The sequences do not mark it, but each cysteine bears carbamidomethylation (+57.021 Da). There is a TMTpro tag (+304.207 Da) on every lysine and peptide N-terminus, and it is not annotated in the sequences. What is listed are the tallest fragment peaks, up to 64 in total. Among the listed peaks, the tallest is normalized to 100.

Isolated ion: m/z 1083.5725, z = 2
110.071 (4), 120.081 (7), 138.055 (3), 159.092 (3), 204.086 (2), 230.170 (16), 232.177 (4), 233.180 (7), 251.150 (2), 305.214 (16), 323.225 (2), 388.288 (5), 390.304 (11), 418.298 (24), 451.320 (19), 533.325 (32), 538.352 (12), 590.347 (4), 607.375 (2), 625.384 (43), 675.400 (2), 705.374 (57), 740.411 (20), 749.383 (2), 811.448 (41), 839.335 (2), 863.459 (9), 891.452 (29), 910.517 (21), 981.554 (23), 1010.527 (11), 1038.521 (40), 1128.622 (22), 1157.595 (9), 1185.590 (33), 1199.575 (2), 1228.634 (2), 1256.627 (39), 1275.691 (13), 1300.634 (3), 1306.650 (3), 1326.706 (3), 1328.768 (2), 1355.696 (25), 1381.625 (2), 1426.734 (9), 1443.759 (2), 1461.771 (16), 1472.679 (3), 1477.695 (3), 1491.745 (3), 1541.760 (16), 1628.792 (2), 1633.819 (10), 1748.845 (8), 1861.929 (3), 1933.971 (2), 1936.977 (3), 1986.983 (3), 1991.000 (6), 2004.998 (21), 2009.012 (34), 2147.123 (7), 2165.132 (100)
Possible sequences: {"IDGDWFFAVADSSK": 0.99}
Formula: C88[13C]14H150N18[15N]4O29
Error: +0.7 ppm
Explained intensity: 71%
Protein match: Leucine-rich repeat LGI family, member 3 (Lgi3, D3ZN61)
Position in protein: 337-350
Observed mass: 2165.130 Da
Residues the ladder does not order: none
Ions assigned: 120.08 immonium F | 159.09 immonium W | 305.21 cleaved tag | 390.30 a1 | 418.30 b1 | 451.32 y1 | 533.33 b2 | 538.35 y2 | 590.35 b3 | 607.38 y3-H2O | 625.38 y3 | 705.37 b4 | 740.41 y4 | 811.45 y5 | 863.46 a5 | 891.45 b5 | 910.52 y6 | 981.55 y7 | 1010.53 a6 | 1038.52 b6 | 1128.62 y8 | 1157.60 a7 | 1185.59 b7 | 1228.63 a8 | 1256.63 b8 | 1275.69 y9 | 1355.70 b9 | 1426.73 b10 | 1443.76 y10-H2O | 1461.77 y10 | 1541.76 b11 | 1628.79 b12 | 1633.82 y12 | 1748.85 y13

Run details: The sample analysed here came from Rattus norvegicus. Digest: trypsin. For these measurements the instrument was Q Exactive HF.